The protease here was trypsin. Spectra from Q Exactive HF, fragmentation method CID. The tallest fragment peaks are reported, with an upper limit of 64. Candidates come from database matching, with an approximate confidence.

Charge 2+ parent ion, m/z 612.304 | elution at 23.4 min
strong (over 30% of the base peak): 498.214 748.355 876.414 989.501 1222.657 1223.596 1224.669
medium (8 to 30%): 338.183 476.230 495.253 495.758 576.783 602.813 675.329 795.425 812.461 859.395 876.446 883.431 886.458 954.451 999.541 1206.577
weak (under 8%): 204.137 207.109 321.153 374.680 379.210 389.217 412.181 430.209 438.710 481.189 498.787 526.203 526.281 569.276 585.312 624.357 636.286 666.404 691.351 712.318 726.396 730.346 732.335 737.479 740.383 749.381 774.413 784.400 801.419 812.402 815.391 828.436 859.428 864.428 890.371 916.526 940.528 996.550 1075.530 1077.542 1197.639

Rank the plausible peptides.
AYLQHLC[Carbamidomethyl]YR
Probability: 99%
Other possibilities: none

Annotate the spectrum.
207.109 (a2), 321.153 (y2-NH3), 338.183 (y2), 374.680 (y5²⁺), 379.210 (internal LQH), 438.710 (y6²⁺), 481.189 (y3-NH3), 495.253 (y7²⁺), 498.214 (y3), 576.783 (y8²⁺), 726.396 (b6), 748.355 (y5), 859.395 (y6-NH3), 876.414 (y6), 989.501 (y7), 1223.596 (parent)

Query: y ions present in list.
y2, y3, y5, y6, y7 and y8.

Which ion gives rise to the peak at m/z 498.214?
It is y3 at m/z 498.214: the last 3 residues (CYR), charge 1+.

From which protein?
Catenin delta-1 (Ctnnd1, P30999), residues 388 to 396 (shared; other genes: 2).